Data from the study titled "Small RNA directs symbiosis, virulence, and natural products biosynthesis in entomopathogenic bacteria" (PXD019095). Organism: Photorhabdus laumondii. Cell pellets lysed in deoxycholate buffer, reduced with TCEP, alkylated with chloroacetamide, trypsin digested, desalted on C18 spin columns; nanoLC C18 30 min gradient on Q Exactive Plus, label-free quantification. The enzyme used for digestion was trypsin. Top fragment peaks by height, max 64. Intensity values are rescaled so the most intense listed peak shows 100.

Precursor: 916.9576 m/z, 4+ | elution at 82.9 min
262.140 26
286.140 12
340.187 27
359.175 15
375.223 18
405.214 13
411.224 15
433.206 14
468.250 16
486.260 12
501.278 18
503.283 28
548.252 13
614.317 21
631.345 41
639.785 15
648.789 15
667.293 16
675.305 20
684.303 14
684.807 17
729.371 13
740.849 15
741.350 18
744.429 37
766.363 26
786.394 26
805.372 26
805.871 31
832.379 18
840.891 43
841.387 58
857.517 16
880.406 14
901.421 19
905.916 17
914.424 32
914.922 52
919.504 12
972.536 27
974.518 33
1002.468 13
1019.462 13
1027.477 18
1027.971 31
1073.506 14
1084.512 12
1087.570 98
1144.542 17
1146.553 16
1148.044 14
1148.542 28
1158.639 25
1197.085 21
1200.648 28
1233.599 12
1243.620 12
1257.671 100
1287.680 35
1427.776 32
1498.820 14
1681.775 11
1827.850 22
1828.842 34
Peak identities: 262.140 [y2] | 286.140 [int. GID] | 340.187 [int. PEL] | 375.223 [y3] | 411.224 [int. PELA] | 468.250 [int. PELAG] | 486.260 [y4-NH3] | 503.283 [y4] | 548.252 [b9++] | 614.317 [y5-NH3] | 631.345 [y5] | 639.785 [b11-H2O++] | 648.789 [b11++] | 667.293 [b5] | 675.305 [b12-H2O++] | 684.303 [b12++] | 684.807 [b12++ iso1] | 740.849 [b13++] | 741.350 [b13++ iso1] | 744.429 [y6] | 766.363 [b6] | 805.372 [b14++] | 805.871 [b14++ iso1] | 832.379 [b15-NH3++] | 840.891 [b15++] | 841.387 [b15++ iso1] | 857.517 [y7] | 880.406 [b7] | 905.916 [b16-NH3++] | 914.424 [b16++] | 914.922 [b16++ iso1] | 919.504 [y17++] | 972.536 [y8] | 1027.477 [b18++] | 1027.971 [b18++ iso1] | 1087.570 [y9] | 1148.044 [b21++] | 1148.542 [b21++ iso1] | 1200.648 [y10] | 1257.671 [y11] | 1427.776 [y13] | 1498.820 [y14] | 1827.850 [b16] | 1828.842 [b16 iso1]
First choice: HHQTYVNNTNSALEAFPELAGLGIDDLIQQLDK (90%)
Modified residues: none
Molecular formula: C161H250N44O54
Calculated monoisotopic mass: 3663.8169 Da
Precursor error: -4.3 ppm
Intensity explained: 77%
Backbone bonds with an ion: 24 of 32
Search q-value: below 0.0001
Source protein: Superoxide dismutase (sodA, A0A6L9JLF5)
Protein positions: 31-63
Taxon: Photorhabdus laumondii
Observed mass: 3663.801 Da
Residues the ladder does not order: H1-Y5, N8-T9, N10-S11, P17-E18, D32-K33